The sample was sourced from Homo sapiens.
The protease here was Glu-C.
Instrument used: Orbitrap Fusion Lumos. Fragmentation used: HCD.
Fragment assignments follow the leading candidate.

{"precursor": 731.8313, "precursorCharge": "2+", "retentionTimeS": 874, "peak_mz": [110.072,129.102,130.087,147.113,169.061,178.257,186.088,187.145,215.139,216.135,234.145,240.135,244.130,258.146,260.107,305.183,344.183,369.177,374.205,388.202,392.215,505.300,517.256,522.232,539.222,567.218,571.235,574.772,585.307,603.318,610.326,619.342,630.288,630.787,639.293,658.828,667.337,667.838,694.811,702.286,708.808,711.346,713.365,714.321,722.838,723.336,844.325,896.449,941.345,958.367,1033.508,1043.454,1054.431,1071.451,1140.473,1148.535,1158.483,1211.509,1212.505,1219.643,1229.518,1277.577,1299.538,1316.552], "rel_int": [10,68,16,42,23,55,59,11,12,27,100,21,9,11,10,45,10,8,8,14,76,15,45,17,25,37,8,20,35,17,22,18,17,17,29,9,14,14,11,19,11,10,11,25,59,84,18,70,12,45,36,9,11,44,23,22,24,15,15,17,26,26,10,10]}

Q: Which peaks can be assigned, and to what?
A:
- 147.113: y_1+
- 234.145: y_2+
- 305.183: y_3+
- 392.215: y_4+
- 505.300: y_5+
- 619.342: y_6+
- 896.449: y_8+
- 1033.508: y_9+
- 517.256: y_9++
- 1148.535: y_10+
- 574.772: y_10++
- 1277.577: y_11+
- 639.293: y_11++
- 186.088: b_2+
- 567.218: b_5+
- 844.325: b_7+
- 958.367: b_8+
- 1071.451: b_9+
- 1158.483: b_10+
- 1229.518: b_11+
- 1316.552: b_12+
- 129.102: y_1-H2O+
- 130.087: y_1-NH3+
- 216.135: y_2-H2O+
- 374.205: y_4-H2O+
- 630.288: y_11-H2O++
- 694.811: y_12-NH3++
- 169.061: b_2-NH3+
- 941.345: b_8-NH3+
- 1054.431: b_9-NH3+
- 1140.473: b_10-H2O+
- 571.235: b_10-NH3++
- 1211.509: b_11-H2O+
- 1299.538: b_12-NH3+
- 539.222: a_5+
- 1043.454: a_9+
- 110.072: H immonium
- 630.787: y_11-H2O++ isotope
- 1212.505: b_11-H2O+ isotope

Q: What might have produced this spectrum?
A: GQEDHYNNLSASK 99%

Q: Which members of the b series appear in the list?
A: b2, b5, b7, b8, b9, b10, b11 and b12.

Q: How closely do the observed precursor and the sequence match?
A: Theoretical m/z = 731.8315, thus error = -0.3 ppm.